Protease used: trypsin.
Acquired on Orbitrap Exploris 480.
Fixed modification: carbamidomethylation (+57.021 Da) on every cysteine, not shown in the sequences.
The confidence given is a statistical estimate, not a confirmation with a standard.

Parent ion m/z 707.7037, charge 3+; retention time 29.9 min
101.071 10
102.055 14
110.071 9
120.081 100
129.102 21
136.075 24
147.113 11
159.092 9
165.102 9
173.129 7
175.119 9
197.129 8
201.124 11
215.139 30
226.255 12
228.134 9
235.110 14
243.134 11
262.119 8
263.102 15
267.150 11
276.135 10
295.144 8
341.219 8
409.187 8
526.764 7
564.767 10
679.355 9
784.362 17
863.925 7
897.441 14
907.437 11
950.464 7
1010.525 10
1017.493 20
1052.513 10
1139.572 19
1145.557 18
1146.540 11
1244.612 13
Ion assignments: imm Q at 101.071, a1 at 102.055, imm F at 120.081, y1 at 175.119, a2 at 215.139, int(NI) at 228.134, b2 at 243.134, int(FN) at 262.119, int(FF-28) at 267.150, int(FF) at 295.144, int(NIL) at 341.219, int(FFN) at 409.187, y10-17(2+) at 564.767, y12(2+) at 679.355, y9 at 1017.493, y10 at 1145.557, y11 at 1244.612
Interpretation: EIFFNILVQGAEEAQKER (0.90)
Elemental formula: C95H149N25O30 | Monoisotopic mass: 2120.0902 Da | Precursor error: -0.4 ppm | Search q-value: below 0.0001